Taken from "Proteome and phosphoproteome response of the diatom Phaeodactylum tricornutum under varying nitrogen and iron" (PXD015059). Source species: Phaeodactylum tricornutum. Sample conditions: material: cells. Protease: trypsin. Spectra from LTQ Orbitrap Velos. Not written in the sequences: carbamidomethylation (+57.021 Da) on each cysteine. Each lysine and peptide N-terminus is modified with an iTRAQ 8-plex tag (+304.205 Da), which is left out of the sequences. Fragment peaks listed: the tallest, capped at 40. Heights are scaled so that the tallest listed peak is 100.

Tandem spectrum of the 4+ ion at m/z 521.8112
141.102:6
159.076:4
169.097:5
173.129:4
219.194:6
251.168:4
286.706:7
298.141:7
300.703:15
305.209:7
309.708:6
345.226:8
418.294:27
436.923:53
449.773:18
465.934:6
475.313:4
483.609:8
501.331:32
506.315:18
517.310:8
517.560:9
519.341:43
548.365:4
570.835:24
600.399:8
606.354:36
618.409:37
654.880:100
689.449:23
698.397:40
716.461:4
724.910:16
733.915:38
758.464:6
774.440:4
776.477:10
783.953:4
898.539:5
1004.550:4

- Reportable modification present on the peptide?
  No.

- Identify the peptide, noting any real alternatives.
  #1 LTVASPAELGFSKR - almost certain, 99%

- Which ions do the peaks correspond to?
  654.880,y(9)^2+
436.923,y(9)^3+
519.341,b(2)
698.397,y(10)^2+
733.915,y(11)^2+
618.409,b(3)
606.354,y(8)^2+
501.331,b(2)-18
418.294,b(1)
570.835,y(7)^2+
689.449,b(4)
449.773,y(5)^2+
506.315,y(6)^2+
724.910,y(11)-18^2+
776.477,b(5)
517.560,p-17^4+
517.310,p-18^4+
600.399,b(3)-18
305.209,intact tag
298.141,int(PAE)
141.102,int(PA-28)
758.464,b(5)-18
465.934,y(10)^3+
898.539,y(5)
169.097,int(PA)
159.076,int(AS)
774.440,y(12)-18^2+

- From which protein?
  Large ribosomal subunit protein eL22 (PTTT1_LOCUS20354, A0A8J9S5Z7), residues 59 to 72.